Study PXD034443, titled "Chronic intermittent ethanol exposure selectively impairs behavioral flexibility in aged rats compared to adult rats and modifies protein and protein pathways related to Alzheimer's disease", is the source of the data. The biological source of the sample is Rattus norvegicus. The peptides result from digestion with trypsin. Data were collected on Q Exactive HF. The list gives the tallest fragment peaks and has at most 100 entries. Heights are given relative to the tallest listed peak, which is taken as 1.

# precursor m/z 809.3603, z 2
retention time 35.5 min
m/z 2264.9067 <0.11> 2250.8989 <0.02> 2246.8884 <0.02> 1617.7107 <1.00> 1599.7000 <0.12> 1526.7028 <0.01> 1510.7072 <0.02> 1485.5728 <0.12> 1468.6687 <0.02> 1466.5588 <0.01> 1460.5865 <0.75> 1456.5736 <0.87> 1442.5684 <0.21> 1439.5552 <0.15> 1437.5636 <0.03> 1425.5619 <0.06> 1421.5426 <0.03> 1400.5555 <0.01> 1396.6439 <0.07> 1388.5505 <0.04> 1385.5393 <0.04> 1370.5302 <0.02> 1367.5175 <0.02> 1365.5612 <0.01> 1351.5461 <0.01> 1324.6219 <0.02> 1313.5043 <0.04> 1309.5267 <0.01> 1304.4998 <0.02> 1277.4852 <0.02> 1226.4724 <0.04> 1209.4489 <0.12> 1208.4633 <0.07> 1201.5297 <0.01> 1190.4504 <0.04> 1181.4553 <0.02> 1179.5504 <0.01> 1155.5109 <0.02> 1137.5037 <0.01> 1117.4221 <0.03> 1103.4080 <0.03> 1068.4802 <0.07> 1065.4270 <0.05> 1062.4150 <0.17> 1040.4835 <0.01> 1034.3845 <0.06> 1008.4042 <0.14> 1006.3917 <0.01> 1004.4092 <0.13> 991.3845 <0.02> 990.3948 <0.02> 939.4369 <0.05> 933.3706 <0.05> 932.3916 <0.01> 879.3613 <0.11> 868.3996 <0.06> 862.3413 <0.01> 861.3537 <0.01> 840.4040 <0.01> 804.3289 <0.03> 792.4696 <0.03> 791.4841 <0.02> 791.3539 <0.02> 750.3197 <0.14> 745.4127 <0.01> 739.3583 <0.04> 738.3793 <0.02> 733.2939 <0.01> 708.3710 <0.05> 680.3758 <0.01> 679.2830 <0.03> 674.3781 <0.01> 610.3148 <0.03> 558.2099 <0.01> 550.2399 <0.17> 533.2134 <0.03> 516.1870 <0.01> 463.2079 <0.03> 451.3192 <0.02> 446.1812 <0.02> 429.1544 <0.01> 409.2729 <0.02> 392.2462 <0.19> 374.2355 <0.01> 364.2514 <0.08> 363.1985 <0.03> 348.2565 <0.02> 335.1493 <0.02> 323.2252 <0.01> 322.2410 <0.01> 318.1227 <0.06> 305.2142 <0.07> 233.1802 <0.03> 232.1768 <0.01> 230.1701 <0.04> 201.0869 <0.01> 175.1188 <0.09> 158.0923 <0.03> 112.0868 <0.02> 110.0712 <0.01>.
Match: (+304.21)-SW(+31.99)EEAESQC(+57.02)R 90%
Calculated monoisotopic mass: 1616.7061 Da
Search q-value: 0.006
From protein: Brevican core protein (Bcan, P55068)
Position in protein: 684-693
Organism: Rattus norvegicus
Explained peaks: 1617.7107 is precursor, 392.2462 is b1, 550.2399 is y4, 1008.4042 is y8, 750.3197 is y6, 1209.4489 is y9-NH3, 879.3613 is y7, 175.1188 is y1, 364.2514 is a1, 1068.4802 is b6, 1208.4633 is y9-H2O, 305.2142 is cleaved tag, 868.3996 is b4, 318.1227 is y2-NH3, 939.4369 is b5, 1226.4724 is y9, 739.3583 is b3, 158.0923 is y1-NH3, 533.2134 is y4-NH3, 463.2079 is y3, 610.3148 is b2, 679.2830 is y5, 1155.5109 is b7, 990.3948 is y8-H2O, 335.1493 is y2, 112.0868 is immonium R-NH3, 446.1812 is y3-NH3, 991.3845 is y8-NH3, 1040.4835 is a6, 1137.5037 is b7-H2O, 733.2939 is y6-NH3, 840.4040 is a4, 861.3537 is y7-H2O, 862.3413 is y7-NH3